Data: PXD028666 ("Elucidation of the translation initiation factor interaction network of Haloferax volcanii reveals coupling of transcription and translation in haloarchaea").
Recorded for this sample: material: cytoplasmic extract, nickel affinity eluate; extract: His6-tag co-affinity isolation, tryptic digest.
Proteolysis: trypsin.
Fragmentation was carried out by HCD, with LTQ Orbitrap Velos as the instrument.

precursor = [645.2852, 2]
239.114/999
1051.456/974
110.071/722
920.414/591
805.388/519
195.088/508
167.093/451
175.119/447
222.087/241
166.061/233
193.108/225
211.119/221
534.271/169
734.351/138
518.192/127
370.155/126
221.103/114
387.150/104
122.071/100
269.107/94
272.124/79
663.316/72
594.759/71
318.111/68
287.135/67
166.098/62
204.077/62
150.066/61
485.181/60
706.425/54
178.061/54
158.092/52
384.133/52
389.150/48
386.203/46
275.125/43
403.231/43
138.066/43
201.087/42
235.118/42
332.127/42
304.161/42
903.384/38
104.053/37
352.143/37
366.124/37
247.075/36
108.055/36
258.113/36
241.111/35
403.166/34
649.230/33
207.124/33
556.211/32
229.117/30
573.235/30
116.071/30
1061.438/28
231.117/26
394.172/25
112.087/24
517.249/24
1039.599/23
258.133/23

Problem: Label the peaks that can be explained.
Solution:
ion	m/z
b2	239.114
y9	1051.456
H immonium	110.071
y8	920.414
y7	805.388
y1	175.119
a2	211.119
y4	534.271
y6	734.351
b3	370.155
b2-18	221.103
internal DAAE	387.150
internal HM	269.107
internal AAE	272.124
y5	663.316
y10(2+)	594.759
internal MDA	318.111
y2-17	287.135
b4	485.181
y1-17	158.092
internal HMD	384.133
internal MDAA	389.150
y3-17	386.203
y3	403.231
internal AE	201.087
internal AEM	332.127
y2	304.161
y8-17	903.384
M immonium	104.053
b3-18	352.143
internal MD	247.075
internal HM-28	241.111
internal AAEM	403.166
internal VE	229.117
internal MV	231.117
R-17 immonium	112.087
y4-17	517.249

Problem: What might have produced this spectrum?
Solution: THMDAAEMVER, high, 99%

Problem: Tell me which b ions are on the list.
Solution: b2, b3 and b4.

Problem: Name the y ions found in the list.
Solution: y1, y2, y3, y4, y5, y6, y7, y8, y9 and y10.